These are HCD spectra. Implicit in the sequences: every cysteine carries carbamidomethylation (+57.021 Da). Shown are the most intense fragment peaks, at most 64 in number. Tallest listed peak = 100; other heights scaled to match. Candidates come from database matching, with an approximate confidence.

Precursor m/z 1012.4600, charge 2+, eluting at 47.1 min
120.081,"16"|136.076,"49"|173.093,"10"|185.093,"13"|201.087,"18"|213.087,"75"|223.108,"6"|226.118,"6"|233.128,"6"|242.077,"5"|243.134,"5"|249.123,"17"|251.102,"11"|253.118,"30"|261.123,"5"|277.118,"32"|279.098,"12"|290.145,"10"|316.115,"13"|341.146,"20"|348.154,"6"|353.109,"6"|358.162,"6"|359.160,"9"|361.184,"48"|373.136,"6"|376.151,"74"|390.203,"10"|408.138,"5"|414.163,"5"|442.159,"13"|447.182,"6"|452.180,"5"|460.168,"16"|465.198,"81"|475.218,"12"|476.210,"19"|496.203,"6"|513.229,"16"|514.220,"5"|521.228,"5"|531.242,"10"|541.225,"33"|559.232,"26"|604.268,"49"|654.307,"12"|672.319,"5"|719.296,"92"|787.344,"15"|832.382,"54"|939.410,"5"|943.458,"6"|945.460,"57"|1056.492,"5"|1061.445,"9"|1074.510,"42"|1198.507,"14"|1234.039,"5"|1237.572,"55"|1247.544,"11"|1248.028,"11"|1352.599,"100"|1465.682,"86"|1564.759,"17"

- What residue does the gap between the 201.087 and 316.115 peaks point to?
  For a gap of 115.028, the match is aspartate (D), with residue mass 115.027.

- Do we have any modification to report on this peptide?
  No.

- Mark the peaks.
  y2 +RD	290.145
y3 +A	361.184
y4 +D	476.210
y5 +Q	604.268
y6 +D	719.296
y7 +I	832.382
y8 +L	945.460
y9 +E	1074.510
y10 +Y	1237.572
y11 +D	1352.599
y12 +I	1465.682
y13 +V	1564.759
b2 +AE	201.087
b3 +D	316.115
b4 +G	373.136
b5 +S	460.168
b6 +V	559.232
b7 +I	672.319
b8 +D	787.344
y9-H2O	1056.492
b5-H2O	442.159
b6-H2O	541.225
b7-H2O	654.307
b10-H2O	1061.445
a2	173.093
a6	531.242
internal EL	243.134
internal DY-CO	251.102
internal DY	279.098
internal DYE	408.138
internal IDYE	521.228
immonium Y	136.076

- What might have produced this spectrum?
  AEDGSVIDYELIDQDARD (confident)

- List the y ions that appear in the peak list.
  y2, y3, y4, y5, y6, y7, y8, y9, y10, y11, y12 and y13.

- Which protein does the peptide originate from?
  Annexin A2 (ANXA2, P07355), residues 180 to 197.

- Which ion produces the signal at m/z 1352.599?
  At m/z 1352.599: y11, corresponding to the last 11 residues (DYELIDQDARD), charge 1+.